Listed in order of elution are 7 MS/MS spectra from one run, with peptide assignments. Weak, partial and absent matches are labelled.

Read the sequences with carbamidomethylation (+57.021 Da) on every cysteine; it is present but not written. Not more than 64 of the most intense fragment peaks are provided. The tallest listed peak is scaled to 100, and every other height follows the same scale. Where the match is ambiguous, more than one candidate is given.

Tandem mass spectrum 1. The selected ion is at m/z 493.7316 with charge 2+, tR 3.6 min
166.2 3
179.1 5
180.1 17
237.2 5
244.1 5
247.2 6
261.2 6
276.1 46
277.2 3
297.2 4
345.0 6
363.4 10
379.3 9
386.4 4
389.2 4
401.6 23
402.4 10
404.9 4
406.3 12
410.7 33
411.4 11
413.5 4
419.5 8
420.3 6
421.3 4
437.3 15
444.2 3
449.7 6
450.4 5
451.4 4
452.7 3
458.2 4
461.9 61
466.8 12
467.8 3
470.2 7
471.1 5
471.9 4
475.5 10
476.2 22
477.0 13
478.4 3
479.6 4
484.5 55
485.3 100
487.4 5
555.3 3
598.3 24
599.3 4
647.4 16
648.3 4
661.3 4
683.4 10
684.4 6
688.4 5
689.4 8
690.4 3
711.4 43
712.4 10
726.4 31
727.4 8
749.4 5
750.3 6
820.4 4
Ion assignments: 179.1 = y1 | 276.1 = y2 | 470.2 = y4 | 598.3 = y6 | 726.4 = y7 | 437.3 = y8++ | 261.2 = b2 | 389.2 = b3 | 711.4 = b7 | 683.4 = a7 | 484.5 = parent-H2O++ | 599.3 = y6 isotope | 712.4 = b7 isotope | 727.4 = y7 isotope
Peptide: IM[+15.9949]KGAGHPC
Reliability: very high
Measured neutral mass: 985.449 Da; Order taken from the database: G4-A5, G6-H7

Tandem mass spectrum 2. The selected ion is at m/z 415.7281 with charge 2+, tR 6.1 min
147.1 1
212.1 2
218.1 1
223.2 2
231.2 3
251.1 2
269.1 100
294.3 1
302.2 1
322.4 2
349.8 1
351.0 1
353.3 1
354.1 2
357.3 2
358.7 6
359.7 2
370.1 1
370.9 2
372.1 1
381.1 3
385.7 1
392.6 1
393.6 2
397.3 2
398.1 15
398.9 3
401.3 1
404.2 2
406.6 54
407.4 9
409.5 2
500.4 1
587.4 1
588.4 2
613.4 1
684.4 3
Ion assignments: 406.6 = parent-H2O++
Peptide: AGNTRIAQ
Reliability: low
Measured neutral mass: 829.442 Da

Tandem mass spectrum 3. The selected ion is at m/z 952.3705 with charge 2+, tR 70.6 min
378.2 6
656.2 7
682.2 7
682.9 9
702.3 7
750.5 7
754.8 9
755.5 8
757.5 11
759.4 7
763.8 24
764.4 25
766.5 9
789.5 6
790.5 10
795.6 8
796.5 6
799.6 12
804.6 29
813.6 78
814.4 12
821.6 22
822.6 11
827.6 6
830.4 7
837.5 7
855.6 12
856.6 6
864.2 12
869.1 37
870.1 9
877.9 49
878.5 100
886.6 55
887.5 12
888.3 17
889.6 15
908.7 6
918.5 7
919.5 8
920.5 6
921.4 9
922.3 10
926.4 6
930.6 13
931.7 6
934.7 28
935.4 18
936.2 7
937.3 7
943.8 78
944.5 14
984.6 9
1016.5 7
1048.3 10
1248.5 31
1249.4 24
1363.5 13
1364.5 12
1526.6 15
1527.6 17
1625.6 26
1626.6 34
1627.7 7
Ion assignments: 378.2 = y3 | 656.2 = y5 | 1016.5 = y8 | 702.3 = b6 | 759.4 = b7 | 888.3 = b8 | 1048.3 = b9 | 1248.5 = b11 | 1363.5 = b12 | 682.2 = b12++ | 1526.6 = b13 | 763.8 = b13++ | 1625.6 = b14 | 813.6 = b14++ | 877.9 = b15++ | 943.8 = parent-H2O++ | 1249.4 = b11 isotope | 1364.5 = b12 isotope | 1527.6 = b13 isotope
Peptide: RGDDEEGECSIDYVEM
Reliability: very high
Measured neutral mass: 1902.726 Da; Order taken from the database: R1-E6, S10-I11

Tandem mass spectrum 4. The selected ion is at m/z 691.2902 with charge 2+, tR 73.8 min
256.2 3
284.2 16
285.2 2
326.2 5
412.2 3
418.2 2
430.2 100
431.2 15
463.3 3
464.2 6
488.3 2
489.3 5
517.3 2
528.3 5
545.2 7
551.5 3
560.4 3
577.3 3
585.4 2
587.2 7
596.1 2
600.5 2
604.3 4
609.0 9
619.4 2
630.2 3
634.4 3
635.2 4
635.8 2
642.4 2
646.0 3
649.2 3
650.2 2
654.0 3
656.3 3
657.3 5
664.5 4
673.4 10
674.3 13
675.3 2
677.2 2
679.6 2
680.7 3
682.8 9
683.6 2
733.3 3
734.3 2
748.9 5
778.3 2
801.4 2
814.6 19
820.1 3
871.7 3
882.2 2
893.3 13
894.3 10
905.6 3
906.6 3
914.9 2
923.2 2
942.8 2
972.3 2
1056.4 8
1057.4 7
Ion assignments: 418.2 = y3 | 517.3 = y4 | 604.3 = y5 | 733.3 = y6 | 893.3 = y7 | 1056.4 = y8 | 326.2 = b3 | 489.3 = b4 | 649.2 = b5 | 778.3 = b6 | 609.0 = b10++ | 587.2 = y5-NH3 | 1057.4 = y8 isotope
Peptide: DPLYCESVHN[+0.9840]F
Reliability: high
Measured neutral mass: 1380.566 Da; Order taken from the database: D1-L3, H9-N10

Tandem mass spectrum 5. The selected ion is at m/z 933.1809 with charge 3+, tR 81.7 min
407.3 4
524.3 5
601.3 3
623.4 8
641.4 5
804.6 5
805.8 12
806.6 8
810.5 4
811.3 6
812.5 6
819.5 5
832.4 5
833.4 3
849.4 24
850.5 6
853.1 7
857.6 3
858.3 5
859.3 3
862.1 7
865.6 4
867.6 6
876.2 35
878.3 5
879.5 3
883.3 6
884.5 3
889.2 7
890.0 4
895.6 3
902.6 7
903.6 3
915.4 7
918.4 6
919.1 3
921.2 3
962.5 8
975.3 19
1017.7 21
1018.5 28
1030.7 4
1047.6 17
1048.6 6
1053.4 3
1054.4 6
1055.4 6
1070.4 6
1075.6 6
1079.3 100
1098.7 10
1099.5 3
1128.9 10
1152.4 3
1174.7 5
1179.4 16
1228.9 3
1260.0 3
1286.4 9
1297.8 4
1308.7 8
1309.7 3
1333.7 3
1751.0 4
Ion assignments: 849.4 = y7 | 962.5 = y8 | 1075.6 = y9 | 1174.7 = y10 | 1751.0 = y15 | 876.2 = y15++ | 1079.3 = y19++ | 1128.9 = y20++ | 1179.4 = y21++ | 1228.9 = y22++ | 1286.4 = y23++ | 1047.6 = b10 | 812.5 = b15++ | 862.1 = b16++ | 918.4 = b17++ | 975.3 = b18++ | 1152.4 = b21++ | 1260.0 = b23++ | 832.4 = y7-NH3 | 915.4 = b9-NH3 | 833.4 = y7-NH3 isotope | 850.5 = y7 isotope | 1048.6 = b10 isotope
Peptide: IIN[+0.9840]VTVPGHDPHITKVIIPEKSQNF
Reliability: high
Measured neutral mass: 2796.521 Da; Order taken from the database: P7-D10, P11-K15, P19-K21, S22-Q23, N24-F25

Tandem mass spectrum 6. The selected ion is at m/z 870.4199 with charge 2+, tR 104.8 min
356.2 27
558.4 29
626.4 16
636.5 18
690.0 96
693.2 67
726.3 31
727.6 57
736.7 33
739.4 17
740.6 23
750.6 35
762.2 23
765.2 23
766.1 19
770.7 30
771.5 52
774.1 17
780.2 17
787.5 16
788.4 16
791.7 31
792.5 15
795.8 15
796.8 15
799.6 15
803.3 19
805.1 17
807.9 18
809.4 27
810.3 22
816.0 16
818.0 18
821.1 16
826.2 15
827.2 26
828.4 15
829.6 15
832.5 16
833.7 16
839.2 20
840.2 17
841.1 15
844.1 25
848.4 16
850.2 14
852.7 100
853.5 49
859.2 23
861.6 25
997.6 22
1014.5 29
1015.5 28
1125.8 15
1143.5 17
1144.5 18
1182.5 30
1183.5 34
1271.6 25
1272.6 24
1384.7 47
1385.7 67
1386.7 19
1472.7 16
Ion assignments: 356.2 = y3 | 726.3 = y6 | 1182.5 = y10 | 558.4 = b5 | 787.5 = b7 | 1014.5 = b9 | 1143.5 = b10 | 1271.6 = b11 | 1384.7 = b12 | 997.6 = b9-NH3 | 861.6 = parent-H2O++ | 1272.6 = b11 isotope
Peptide: LTTEIDNNIEQISSY
Reliability: very high
Measured neutral mass: 1738.825 Da; Order taken from the database: L1-I5, D6-N7, N8-I9, S13-Y15

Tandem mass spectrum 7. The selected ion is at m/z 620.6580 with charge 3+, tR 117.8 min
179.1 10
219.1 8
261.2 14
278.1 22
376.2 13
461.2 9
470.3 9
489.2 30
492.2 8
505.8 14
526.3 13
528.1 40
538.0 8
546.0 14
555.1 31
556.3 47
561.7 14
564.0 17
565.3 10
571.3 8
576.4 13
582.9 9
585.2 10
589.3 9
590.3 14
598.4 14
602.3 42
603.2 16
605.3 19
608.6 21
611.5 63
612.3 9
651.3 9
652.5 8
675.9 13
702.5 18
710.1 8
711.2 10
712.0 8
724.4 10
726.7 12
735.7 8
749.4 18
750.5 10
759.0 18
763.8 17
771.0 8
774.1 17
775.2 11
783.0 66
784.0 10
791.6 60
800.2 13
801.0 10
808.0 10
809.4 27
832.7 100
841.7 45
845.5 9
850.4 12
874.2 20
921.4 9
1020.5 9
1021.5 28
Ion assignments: 179.1 = y1 | 278.1 = y2 | 492.2 = y4 | 749.4 = y7 | 850.4 = y8 | 921.4 = y9 | 1020.5 = y10 | 261.2 = b2 | 526.3 = b5 | 470.3 = b9++ | 505.8 = b10++ | 556.3 = b11++ | 735.7 = b15++ | 841.7 = b17++ | 783.0 = b16-H2O++ | 832.7 = b17-H2O++ | 750.5 = y7 isotope
Peptide: IFPPAADQVATGTVTIVC
Reliability: high
Measured neutral mass: 1858.952 Da; Order taken from the database: I1-F2, P3-A5, A6-Q8, G12-V14

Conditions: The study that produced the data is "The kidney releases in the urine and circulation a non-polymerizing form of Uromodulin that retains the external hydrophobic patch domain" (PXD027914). Taxon: Homo sapiens. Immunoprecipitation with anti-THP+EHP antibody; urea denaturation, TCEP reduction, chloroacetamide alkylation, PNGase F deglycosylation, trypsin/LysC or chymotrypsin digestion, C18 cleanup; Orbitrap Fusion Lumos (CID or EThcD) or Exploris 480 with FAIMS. Conditions of this sample: method: Orbitrap Fusion Lumos, chymotrypsin digest, CID. Proteolysis: chymotrypsin. Fragmentation by CID. Fragment masses are of low resolution, good to about 0.5 m/z.